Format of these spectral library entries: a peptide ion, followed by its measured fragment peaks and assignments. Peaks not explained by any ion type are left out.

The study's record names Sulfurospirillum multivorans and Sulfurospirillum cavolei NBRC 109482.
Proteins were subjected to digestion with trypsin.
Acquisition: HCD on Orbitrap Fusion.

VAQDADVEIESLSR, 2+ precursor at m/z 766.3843
101.071; I=66 [Imm-Q]
143.118; I=229 [a2]
171.113; I=271 [b2]
175.119; I=81 [y1]
187.071; I=39 [int(DA)]
200.103; I=177 [int(AQ)]
244.093; I=245 [int(QD)]
262.151; I=120 [y2]
286.140; I=84 [int(ADV)]
299.172; I=145 [b3]
302.098; I=48 [int(DAD)]
315.130; I=244 [int(AQD)]
375.235; I=63 [y3]
386.167; I=83 [int(AQDA)]
396.188; I=41 [b4-18]
397.172; I=50 [b4-17]
401.167; I=63 [int(DADV)]
414.199; I=150 [b4]
430.157; I=102 [int(QDAD)]
457.242; I=36 [a5]
462.268; I=309 [y4]
485.236; I=53 [b5]
582.252; I=36 [b6-18]
591.311; I=420 [y5]
600.263; I=121 [b6]
672.326; I=404 [y12-18^2]
681.331; I=42 [y12^2]
699.333; I=57 [b7]
704.395; I=522 [y6]
815.428; I=95 [y7-18]
833.438; I=999 [y7]
932.506; I=607 [y8]
1047.533; I=819 [y9]
1118.570; I=560 [y10]
1215.587; I=40 [y11-18]
1233.597; I=884 [y11]
1344.631; I=114 [y12-17]
1361.656; I=128 [y12]
1432.694; I=49 [y13]
Est. probability: 99%

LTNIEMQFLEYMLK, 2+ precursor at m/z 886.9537
120.081; I=95 [Imm-F]
129.102; I=171 [y1-18]
130.086; I=107 [y1-17]
136.076; I=164 [Imm-Y]
147.113; I=229 [y1]
187.144; I=260 [a2]
197.128; I=220 [b2-18]
198.087; I=54 [int(TN-18)]
200.139; I=627 [int(NI-28)]
215.139; I=275 [b2]
216.098; I=304 [int(TN)]
228.134; I=250 [int(NI)]
243.134; I=113 [int(IE)]
260.106; I=70 [int(MQ)]
260.197; I=242 [y2]
311.171; I=737 [b3-18]
312.155; I=64 [b3-17]
329.182; I=821 [b3]
357.177; I=187 [int(NIE)]
371.138; I=90 [int(EMQ-18)]
389.149; I=69 [int(EMQ)]
390.202; I=73 [int(FLE)]
391.237; I=211 [y3]
414.271; I=330 [a4]
424.154; I=52 [int(EYM)]
442.266; I=193 [b4]
458.225; I=143 [int(TNIE)]
553.298; I=70 [b5-18]
554.301; I=465 [y4]
571.309; I=104 [b5]
683.344; I=330 [y5]
796.429; I=298 [y6]
943.496; I=530 [y7]
1053.544; I=60 [y8-18]
1054.530; I=176 [y8-17]
1071.555; I=353 [y8]
1202.595; I=762 [y9]
1313.629; I=110 [y10-18]
1331.638; I=999 [y10]
1444.724; I=184 [y11]
1558.766; I=130 [y12]
Est. probability: 99%

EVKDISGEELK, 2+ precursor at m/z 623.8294
129.102; I=999 [y1-18]
130.086; I=130 [y1-17]
147.113; I=269 [y1]
201.123; I=241 [a2]
229.118; I=51 [b2]
240.134; I=375 [int(ISG-18)]
258.145; I=72 [int(ISG)]
260.197; I=207 [y2]
339.202; I=42 [b3-18]
357.213; I=44 [b3]
371.229; I=58 [y3-18]
389.238; I=38 [y3]
454.230; I=177 [b4-18]
472.241; I=57 [b4]
509.775; I=314 [y9^2]
559.308; I=60 [y10^2]
567.315; I=64 [b5-18]
614.825; I=626 [prec-18^2]
662.336; I=342 [y6]
775.421; I=221 [y7]
872.437; I=60 [y8-18]
890.447; I=475 [y8]
969.453; I=50 [b9-18]
987.463; I=39 [b9]
1018.542; I=190 [y9]
Est. probability: 99%

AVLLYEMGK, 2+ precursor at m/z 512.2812
129.102; I=88 [y1-18]
130.086; I=30 [y1-17]
136.076; I=96 [Imm-Y]
143.118; I=999 [a2]
147.113; I=60 [y1]
171.113; I=596 [b2]
185.165; I=38 [int(VL-28)]
186.124; I=38 [y2-18]
187.108; I=10 [y2-17]
199.181; I=256 [int(LL-28)]
204.134; I=182 [y2]
213.160; I=26 [int(VL)]
227.176; I=132 [int(LL)]
249.160; I=32 [int(LY-28)]
265.119; I=25 [int(YE-28)]
277.155; I=52 [int(LY)]
284.197; I=236 [b3]
293.113; I=116 [int(YE)]
317.165; I=20 [y3-18]
335.175; I=397 [y3]
369.287; I=14 [a4]
390.239; I=46 [int(LLY)]
397.281; I=16 [b4]
406.198; I=102 [int(LYE)]
424.154; I=37 [int(YEM)]
446.207; I=91 [y4-18]
464.218; I=203 [y4]
481.176; I=20 [int(YEMG)]
519.282; I=85 [int(LLYE)]
537.239; I=30 [int(LYEM)]
609.272; I=18 [y5-18]
627.282; I=828 [y5]
722.357; I=12 [y6-18]
740.366; I=608 [y6]
835.440; I=16 [y7-18]
853.451; I=764 [y7]
952.519; I=19 [y8]
Est. probability: 99%

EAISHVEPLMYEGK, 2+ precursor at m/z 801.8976
110.071; I=308 [Imm-H]
129.102; I=431 [y1-18]
130.086; I=131 [y1-17]
136.076; I=371 [Imm-Y]
147.113; I=291 [y1]
173.092; I=162 [a2]
173.128; I=112 [int(IS-28)]
183.077; I=77 [b2-18]
186.124; I=194 [y2-18]
201.087; I=437 [b2]
201.123; I=113 [int(IS)]
204.134; I=999 [y2]
225.098; I=268 [int(SH)]
237.135; I=87 [int(HV)]
293.113; I=90 [int(YE)]
314.171; I=139 [b3]
315.166; I=341 [y3-18]
324.166; I=183 [int(SHV)]
333.177; I=382 [y3]
383.193; I=75 [b4-18]
453.209; I=130 [int(SHVE)]
496.240; I=555 [y4]
510.267; I=208 [a5]
520.252; I=371 [b5-18]
538.262; I=373 [b5]
601.798; I=438 [y10^2]
609.336; I=147 [a6]
619.321; I=212 [b6-18]
627.281; I=275 [y5]
634.292; I=106 [int(PLMYE)]
636.309; I=74 [y11-18^2]
637.331; I=501 [b6]
645.314; I=480 [y11^2]
701.856; I=131 [y12^2]
702.358; I=154 [y12^2 13C]
737.376; I=70 [y13^2]
748.363; I=271 [b7-18]
766.374; I=623 [b7]
792.891; I=655 [prec-18^2]
837.418; I=956 [y7]
948.450; I=281 [y8-18]
958.499; I=82 [b9-18]
966.461; I=697 [y8]
976.509; I=309 [b9]
1065.529; I=705 [y9]
1089.539; I=108 [b10-18]
1107.551; I=327 [b10]
1202.588; I=293 [y10]
1270.616; I=173 [b11]
1289.620; I=330 [y11]
1399.657; I=173 [b12]
Est. probability: 99%